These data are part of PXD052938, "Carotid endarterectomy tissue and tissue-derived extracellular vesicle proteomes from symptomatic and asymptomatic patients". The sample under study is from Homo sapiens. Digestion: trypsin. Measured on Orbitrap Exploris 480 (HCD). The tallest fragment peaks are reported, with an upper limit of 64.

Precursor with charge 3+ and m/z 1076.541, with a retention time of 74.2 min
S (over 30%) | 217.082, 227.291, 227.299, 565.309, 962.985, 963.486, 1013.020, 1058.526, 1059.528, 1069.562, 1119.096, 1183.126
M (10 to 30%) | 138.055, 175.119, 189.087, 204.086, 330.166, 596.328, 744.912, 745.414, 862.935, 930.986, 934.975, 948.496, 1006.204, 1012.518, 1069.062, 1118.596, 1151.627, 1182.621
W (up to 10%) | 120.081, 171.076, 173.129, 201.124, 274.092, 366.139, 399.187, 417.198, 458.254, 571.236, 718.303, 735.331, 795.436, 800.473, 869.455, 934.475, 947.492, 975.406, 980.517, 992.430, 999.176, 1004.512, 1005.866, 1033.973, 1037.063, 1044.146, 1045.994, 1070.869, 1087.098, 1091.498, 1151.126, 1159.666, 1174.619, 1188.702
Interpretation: SELSGNFEQVIVGMM(ox)TPTVLYDVQELRR
Estimated confidence: tentative
Alternative assignments: SELSGNFEQVIVGM(ox)MTPTVLYDVQELRR - tentative
Observed mass: 3226.601 Da
Fragment ions under the best match: {"F immonium": 120.081, "y1": 175.119, "a2": 189.087, "b2": 217.082, "b3": 330.166, "b4-H2O": 399.187, "b4": 417.198, "y7^2": 458.254, "b6-NH3": 571.236, "y9^2": 596.328, "b7-NH3": 718.303, "b7": 735.331, "y12^2": 744.912, "y12^2 iso1": 745.414, "y13^2": 795.436, "y6": 800.473, "y16-CH4SO^2": 930.986, "y15^2": 934.475, "y15^2 iso1": 934.975, "y16^2": 962.985, "y16^2 iso1": 963.486, "b9-NH3": 975.406, "y17-CH4SO^2": 980.517, "b9": 992.430, "y26^3": 1004.512, "y17^2": 1012.518, "y17^2 iso1": 1013.020, "y18-CH4SO^2": 1037.063, "y18^2": 1069.062, "y18^2 iso1": 1069.562, "precursor-NH3^3": 1070.869, "b10": 1091.498, "y19^2": 1118.596, "y19^2 iso1": 1119.096, "y9-NH3": 1174.619, "y20^2": 1182.621}